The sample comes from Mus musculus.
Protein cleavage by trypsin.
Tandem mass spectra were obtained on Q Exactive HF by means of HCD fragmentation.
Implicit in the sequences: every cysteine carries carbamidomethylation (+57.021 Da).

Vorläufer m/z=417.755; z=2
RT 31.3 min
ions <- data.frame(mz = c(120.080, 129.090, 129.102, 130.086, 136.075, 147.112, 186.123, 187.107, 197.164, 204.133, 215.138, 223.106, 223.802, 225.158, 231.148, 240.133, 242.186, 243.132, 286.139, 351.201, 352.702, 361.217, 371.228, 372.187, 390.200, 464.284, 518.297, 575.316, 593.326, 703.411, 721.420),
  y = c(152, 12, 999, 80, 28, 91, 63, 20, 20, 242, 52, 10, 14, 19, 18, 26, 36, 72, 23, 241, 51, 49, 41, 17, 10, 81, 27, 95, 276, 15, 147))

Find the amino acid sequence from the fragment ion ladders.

The precursor's neutral mass is 833.495 Da, given m/z 417.755 and charge 2+.

Reading from the C-terminal end, the y series starts at water plus a proton (19.018):
y1 147.112: +128.094 = K
y2 204.133: +57.021 = G
y3 351.201: +147.068 = F
y4 464.284: +113.083 = L/I
y5 593.326: +129.042 = E
y6 721.420: +128.094 = K
Gap between the last y ion and the whole peptide (MH+): 113.08 = L/I

b series (read from the N-terminus; start 1.007, a proton):
b2 242.186: +241.179 = a mass that would fit K + L/I
b3 371.228: +129.042 = E

The peptide comes out as LKELFGK, calculated mass 833.501 Da. The mass differences alone cannot distinguish L from I.

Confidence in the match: good, 95%
Peak identities: immonium F 120.080; y1-H2O 129.102; y1-NH3 130.086; y1 147.112; y2-H2O 186.123; y2-NH3 187.107; y2 204.133; internal EL-CO 215.138; b2-NH3 225.158; b2 242.186; internal EL 243.132; y3 351.201; y6-NH3^2+ 352.702; y6^2+ 361.217; b3 371.228; internal ELF 390.200; y4 464.284; internal KELF 518.297; y5-H2O 575.316; y5 593.326; y6-H2O 703.411; y6 721.420